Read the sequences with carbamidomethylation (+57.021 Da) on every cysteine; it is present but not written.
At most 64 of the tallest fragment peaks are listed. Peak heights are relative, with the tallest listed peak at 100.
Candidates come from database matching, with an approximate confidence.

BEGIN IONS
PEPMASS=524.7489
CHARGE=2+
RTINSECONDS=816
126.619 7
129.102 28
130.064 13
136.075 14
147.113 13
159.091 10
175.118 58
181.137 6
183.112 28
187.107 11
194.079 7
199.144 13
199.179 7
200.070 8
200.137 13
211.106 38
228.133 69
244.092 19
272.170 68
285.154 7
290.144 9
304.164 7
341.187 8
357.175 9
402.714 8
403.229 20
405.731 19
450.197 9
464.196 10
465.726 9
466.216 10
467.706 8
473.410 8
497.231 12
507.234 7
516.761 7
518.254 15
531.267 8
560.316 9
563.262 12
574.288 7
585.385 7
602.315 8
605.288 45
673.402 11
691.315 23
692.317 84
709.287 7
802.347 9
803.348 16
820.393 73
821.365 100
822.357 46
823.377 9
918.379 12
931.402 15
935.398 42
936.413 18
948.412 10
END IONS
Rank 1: LNESSDIDR (confidence 99%)
Modifications: none
Molecular formula: C41H69N13O19
Mass error: -0.0 ppm
From protein: KH domain-containing protein akap-1 (akap-1, Q09285)
Residues: 375-383
Neutral mass: 1047.483 Da
Assigned peaks:
821.365  y7
692.317  y6
228.133  b2
175.118  y1
605.288  y5
935.398  y8
211.106  b2-17
403.229  y3
244.092  int NE
803.348  y7-18
518.254  y4
200.137  a2
918.379  y8-17
290.144  y2
357.175  b3

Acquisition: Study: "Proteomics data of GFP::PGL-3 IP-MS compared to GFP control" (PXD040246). Sample species: Caenorhabditis elegans. Conditions of this sample: material: embryos; treatment: heat stress (26 °C); extract: GFP-Trap immunoprecipitation. Digestion protease: trypsin. Acquisition: HCD on Orbitrap Exploris 480.